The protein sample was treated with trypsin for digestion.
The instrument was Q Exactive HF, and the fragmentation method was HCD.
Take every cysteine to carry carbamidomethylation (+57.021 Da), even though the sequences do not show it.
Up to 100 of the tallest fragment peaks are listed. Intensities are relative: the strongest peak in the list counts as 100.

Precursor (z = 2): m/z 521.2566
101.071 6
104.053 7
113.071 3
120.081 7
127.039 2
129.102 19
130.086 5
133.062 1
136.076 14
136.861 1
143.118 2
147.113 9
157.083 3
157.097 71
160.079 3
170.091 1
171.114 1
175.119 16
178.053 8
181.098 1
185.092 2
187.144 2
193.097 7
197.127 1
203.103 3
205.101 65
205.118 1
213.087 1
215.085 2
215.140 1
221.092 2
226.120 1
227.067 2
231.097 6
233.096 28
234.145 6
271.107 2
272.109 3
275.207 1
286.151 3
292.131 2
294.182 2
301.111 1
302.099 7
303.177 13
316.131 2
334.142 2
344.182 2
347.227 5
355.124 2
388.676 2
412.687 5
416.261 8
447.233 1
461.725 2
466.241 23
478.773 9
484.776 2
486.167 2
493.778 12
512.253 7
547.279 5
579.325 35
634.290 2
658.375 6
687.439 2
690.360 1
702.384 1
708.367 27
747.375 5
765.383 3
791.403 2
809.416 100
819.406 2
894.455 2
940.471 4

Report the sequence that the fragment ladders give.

Precursor m/z = 521.2566, charge = 2+, neutral mass = 1040.499 Da.

With water plus a proton (19.018) as the starting point, the y ladder from the C-terminus reads:
y1 175.119: +156.101 = R
y2 303.177: +128.058 = Q
y3 466.241: +163.064 = Y
y4 579.325: +113.084 = L/I
y5 708.367: +129.042 = E
y6 809.416: +101.049 = T
Final y -> MH+: 232.09 = a gap (could be M + T, in either order)

Reading the b ions from the N-terminus, with a proton (1.007) as the start:
b2 233.096: +232.089 = a gap (could be M + T, in either order)
b3 334.142: +101.046 = T

Sequence with mass gaps: [gap 232.089]TELYQR. L = Leu or Ile.

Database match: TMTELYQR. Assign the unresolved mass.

TM accounts for the 232.089 gap (calc. 232.088).
Total: 1040.496 Da calculated, 1040.499 Da from the precursor.

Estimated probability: 0.99
What each peak is:
mz,ion
101.071,imm Q
104.053,imm M
136.076,imm Y
175.119,y1+
203.103,internal-TE-CO
205.101,a2+
213.087,internal-TE-H2O
215.085,b2-H2O+
231.097,internal-TE
233.096,b2+
286.151,y2-NH3+
292.131,internal-YQ
303.177,y2+
316.131,b3-H2O+
334.142,b3+
344.182,internal-TEL
461.725,y7-H2O++
466.241,y3+
512.253,parent-H2O++
579.325,y4+
690.360,y5-H2O+
708.367,y5+
791.403,y6-H2O+
809.416,y6+